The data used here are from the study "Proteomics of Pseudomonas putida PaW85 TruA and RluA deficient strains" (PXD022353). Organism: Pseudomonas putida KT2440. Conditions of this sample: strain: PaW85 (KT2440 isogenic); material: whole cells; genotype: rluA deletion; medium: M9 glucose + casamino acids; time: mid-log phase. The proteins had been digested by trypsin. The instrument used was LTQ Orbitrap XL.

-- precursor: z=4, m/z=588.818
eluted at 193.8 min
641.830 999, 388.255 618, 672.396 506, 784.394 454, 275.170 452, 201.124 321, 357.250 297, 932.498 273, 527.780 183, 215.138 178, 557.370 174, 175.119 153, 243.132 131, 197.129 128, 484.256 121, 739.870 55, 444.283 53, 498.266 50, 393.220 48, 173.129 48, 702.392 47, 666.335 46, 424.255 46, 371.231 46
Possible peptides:
* RAVFLDHQSLDLGDLDLSPLK (confidence 0.90)
Mods: none
Chemical formula: C105H170N28O33
Backbone bonds with an ion: 9 of 20
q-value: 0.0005
Protein: Glycerate dehydrogenase (hprA, Q88PT6)
Location: 6-26
Taxon: Pseudomonas putida
Residues whose order the peaks leave open: R1-D6, H7-Q8, L10-D11, L12-D14, P19-K21
Fragment assignments: 641.830 is b11(2+) | 672.396 is y6 | 784.394 is b14(2+) | 201.124 is int SL | 357.250 is y3 | 527.780 is b9(2+) | 557.370 is y5 | 484.256 is b8(2+) | 444.283 is y4 | 173.129 is int SL-28 | 702.392 is b6